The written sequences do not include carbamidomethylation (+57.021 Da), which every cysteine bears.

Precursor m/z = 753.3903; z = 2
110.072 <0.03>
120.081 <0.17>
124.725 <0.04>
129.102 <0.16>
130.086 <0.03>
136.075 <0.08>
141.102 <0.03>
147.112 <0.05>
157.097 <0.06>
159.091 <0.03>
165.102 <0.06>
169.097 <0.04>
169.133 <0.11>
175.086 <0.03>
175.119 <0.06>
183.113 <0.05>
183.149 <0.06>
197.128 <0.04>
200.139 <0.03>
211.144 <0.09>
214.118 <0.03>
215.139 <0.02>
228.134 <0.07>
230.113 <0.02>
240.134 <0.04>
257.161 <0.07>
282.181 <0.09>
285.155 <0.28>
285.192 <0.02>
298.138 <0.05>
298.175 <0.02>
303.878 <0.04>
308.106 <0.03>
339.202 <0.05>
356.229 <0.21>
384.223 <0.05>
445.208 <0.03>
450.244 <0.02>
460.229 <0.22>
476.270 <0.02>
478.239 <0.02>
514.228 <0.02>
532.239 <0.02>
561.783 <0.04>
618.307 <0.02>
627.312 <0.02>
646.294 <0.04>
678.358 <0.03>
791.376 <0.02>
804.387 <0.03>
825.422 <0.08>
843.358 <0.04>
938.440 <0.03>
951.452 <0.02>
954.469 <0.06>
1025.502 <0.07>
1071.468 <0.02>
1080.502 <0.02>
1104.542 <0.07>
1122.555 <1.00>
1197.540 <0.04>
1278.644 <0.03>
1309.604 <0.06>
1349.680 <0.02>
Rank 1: GVAGVPAEFSIW(+15.99)TR
P(correct): 75%
Not ruled out: other (prob. 25%)
Observed mass: 1504.766 Da
Matched peaks: 120.081 (F immonium), 129.102 (a2), 141.102 (internal-PA-CO), 157.097 (b2), 159.091 (W immonium), 169.097 (internal-PA), 169.133 (internal-VP-CO), 175.119 (y1), 197.128 (internal-VP), 200.139 (a3), 228.134 (b3), 257.161 (a4), 285.155 (b4), 298.138 (internal-PAE), 356.229 (a5), 384.223 (b5), 445.208 (internal-PAEF), 460.229 (y3-H2O), 478.239 (y3), 532.239 (internal-PAEFS), 561.783 (y9(2+)), 678.358 (y5), 825.422 (y6), 954.469 (y7), 1025.502 (y8), 1104.542 (y9-H2O), 1122.555 (y9), 1278.644 (y11), 1349.680 (y12)

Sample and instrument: Taxon: Homo sapiens. Tissue homogenized, TCA precipitated, reduced/alkylated, Lys-C/trypsin in-solution digest, C18 SepPak desalting, high-pH reversed-phase prefractionation into 12 fractions; nano-LC C18 1 h gradient, Q Exactive HF, positive ESI, data-dependent Top12 HCD. Sample details: material: right atrium biopsy; clinical group: mitral valve regurgitation; fraction: 2. Digestion of the proteins employed trypsin. These are HCD spectra.